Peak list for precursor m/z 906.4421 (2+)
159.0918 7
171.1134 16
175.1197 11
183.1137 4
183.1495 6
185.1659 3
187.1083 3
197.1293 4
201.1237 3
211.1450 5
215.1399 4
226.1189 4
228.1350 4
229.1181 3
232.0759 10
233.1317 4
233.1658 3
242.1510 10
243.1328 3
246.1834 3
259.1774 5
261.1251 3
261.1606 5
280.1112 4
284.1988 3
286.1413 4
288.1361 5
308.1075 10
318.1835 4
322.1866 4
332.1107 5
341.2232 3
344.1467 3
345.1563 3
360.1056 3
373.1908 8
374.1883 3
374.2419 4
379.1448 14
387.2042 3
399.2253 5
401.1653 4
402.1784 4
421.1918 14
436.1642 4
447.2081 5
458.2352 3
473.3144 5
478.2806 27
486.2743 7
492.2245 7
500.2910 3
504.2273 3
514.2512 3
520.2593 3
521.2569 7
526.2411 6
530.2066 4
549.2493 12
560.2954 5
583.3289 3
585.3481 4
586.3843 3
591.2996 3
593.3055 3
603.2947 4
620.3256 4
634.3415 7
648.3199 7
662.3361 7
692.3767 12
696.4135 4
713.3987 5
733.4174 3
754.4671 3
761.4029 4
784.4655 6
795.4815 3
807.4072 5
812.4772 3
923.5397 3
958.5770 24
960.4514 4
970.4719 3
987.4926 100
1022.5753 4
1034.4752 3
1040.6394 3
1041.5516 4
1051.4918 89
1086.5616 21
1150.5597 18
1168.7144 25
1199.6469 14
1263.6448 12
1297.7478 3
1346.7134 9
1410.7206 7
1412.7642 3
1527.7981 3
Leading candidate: GIAC(+57.02)FLVPM(+15.99)DVDGVFR
How sure: 0.99
Mods: carbamidomethylation on C4 and oxidation on M9; Monoisotopic mass: 1810.8746 Da; Error: -2.7 ppm; Explained intensity: 60%; Backbone bonds with an ion: 12 of 15; Order not fixed by the main ion series: G1-I2, P8-M9, G13-V14
Fragment annotation: 171.1134 (b2) | 175.1197 (y1) | 197.1293 (int(VP)) | 232.0759 (int(AC(+57.02))) | 233.1658 (int(FL-CO)) | 242.1510 (b3) | 261.1606 (int(FL)) | 280.1112 (int(C(+57.02)F-CO)) | 308.1075 (int(C(+57.02)F)) | 322.1866 (y2) | 374.1883 (a4) | 379.1448 (int(AC(+57.02)F)) | 402.1784 (b4) | 421.1918 (int(C(+57.02)FL)) | 478.2806 (y4) | 520.2593 (int(C(+57.02)FLV)) | 521.2569 (a5) | 549.2493 (b5) | 593.3055 (y5) | 634.3415 (a6) | 662.3361 (b6) | 692.3767 (y6) | 761.4029 (b7) | 807.4072 (y7) | 987.4926 (b9-H2O) | 1034.4752 (y9-NH3) | 1051.4918 (y9) | 1086.5616 (y10-CH4SO) | 1150.5597 (y10) | 1199.6469 (y11-CH4SO) | 1263.6448 (y11) | 1346.7134 (y12-CH4SO) | 1410.7206 (y12)

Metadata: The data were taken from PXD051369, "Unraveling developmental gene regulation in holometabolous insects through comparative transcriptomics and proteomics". Organism: Bombyx mori. The protease used was trypsin. Instrument: Orbitrap Exploris 480, HCD.